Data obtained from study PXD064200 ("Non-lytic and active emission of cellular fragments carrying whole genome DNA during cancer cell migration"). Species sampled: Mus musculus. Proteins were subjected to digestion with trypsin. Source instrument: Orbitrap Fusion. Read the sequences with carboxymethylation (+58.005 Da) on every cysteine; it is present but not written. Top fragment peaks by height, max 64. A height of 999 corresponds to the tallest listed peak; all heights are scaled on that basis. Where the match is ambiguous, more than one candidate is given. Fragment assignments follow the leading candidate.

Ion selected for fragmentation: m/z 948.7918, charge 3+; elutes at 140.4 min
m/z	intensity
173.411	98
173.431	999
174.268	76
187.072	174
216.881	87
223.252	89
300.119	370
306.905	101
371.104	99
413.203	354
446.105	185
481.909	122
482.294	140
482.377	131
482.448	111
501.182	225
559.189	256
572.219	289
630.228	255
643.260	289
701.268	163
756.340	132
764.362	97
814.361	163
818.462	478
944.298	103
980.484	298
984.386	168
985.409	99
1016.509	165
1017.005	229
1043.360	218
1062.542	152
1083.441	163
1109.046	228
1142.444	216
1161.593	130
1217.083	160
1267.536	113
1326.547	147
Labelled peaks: y7 (818.462), y9 +DE (1062.542), y10 +V (1161.593), y17 2+ (980.484), y19 2+ +WA (1109.046), b3 +[Acetyl]-AAD (300.119), b4 +I (413.203), b7 +SQW (814.361)
Top candidate: [Acetyl]-AADISQWAGPLCLQEVDEPPQHALR
Conf.: probable, 90%
Elemental formula: C124H190N34O41S
Precursor error: -0.4 ppm
Explained intensity: 27%
Bonds covered: 8 of 24
From protein: Phosphatidylethanolamine-binding protein 1 (Pebp1, P70296)
Species: Mus musculus
Precursor neutral mass: 2843.354 Da
Residues the ladder does not order: A1-D3, S5-Q6, G9-E15, D17-E18, P19-R25